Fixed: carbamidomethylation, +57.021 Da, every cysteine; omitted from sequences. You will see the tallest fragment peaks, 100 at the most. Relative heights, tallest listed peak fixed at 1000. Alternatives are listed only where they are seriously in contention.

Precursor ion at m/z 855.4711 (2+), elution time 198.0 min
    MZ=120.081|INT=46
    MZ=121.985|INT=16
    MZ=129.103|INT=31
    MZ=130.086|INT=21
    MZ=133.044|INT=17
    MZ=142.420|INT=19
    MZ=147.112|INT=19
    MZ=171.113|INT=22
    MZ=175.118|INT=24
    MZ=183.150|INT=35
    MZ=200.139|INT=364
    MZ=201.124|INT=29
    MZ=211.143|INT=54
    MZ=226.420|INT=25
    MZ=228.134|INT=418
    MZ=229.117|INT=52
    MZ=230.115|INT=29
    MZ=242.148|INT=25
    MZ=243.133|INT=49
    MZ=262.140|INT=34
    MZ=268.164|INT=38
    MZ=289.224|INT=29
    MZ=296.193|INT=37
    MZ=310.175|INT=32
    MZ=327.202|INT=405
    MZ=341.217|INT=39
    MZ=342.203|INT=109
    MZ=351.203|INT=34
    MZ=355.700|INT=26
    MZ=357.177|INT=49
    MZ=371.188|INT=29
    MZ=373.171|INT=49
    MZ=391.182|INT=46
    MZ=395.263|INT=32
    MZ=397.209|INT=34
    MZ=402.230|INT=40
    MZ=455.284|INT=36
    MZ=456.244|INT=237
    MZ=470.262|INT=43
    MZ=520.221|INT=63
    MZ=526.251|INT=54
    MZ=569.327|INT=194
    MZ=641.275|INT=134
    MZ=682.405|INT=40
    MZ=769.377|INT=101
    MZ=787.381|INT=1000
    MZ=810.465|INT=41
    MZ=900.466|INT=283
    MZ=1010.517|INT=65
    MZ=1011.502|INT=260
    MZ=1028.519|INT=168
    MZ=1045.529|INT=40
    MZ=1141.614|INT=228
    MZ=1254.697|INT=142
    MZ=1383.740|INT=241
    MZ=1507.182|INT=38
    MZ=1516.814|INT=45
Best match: NLVELLQLPGLEEDK
Probability: 99%
PTMs: none | Elemental formula: C76H128N18O26 | Monoisotopic mass: 1708.9247 Da | Error: +1.7 ppm | Matched intensity: 89% | Backbone bonds with an ion: 11 of 14 | Measured neutral mass: 1708.928 Da | Stretches of unproven order: N1-L2, P9-L11
Fragment ions:
147.112	y_1
262.140	y_2
391.182	y_3
520.221	y_4
787.381	y_7
900.466	y_8
1028.519	y_9
1141.614	y_10
1254.697	y_11
1383.740	y_12
228.134	b_2
327.202	b_3
456.244	b_4
569.327	b_5
682.405	b_6
810.465	b_7
129.103	y_1-H2O
130.086	y_1-NH3
373.171	y_3-H2O
769.377	y_7-H2O
1010.517	y_9-H2O
1011.502	y_9-NH3
310.175	b_3-NH3
200.139	a_2
171.113	int. GL
183.150	int. LP-CO
201.124	int. VE-CO
211.143	int. LP
229.117	int. VE
242.148	int. LQ
243.133	int. EL
268.164	int. LPG
342.203	int. LVE
397.209	int. PGLE
455.284	int. LVEL
526.251	int. PGLEE
641.275	int. PGLEED

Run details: Species: Homo sapiens. The sample: strain: K562; treatment: none (nuclear proteome); extract: nuclear extract, FASP digest; method: label-free, SAX fractionation; fraction: SAX pH 3. Spectra were acquired by HCD fragmentation.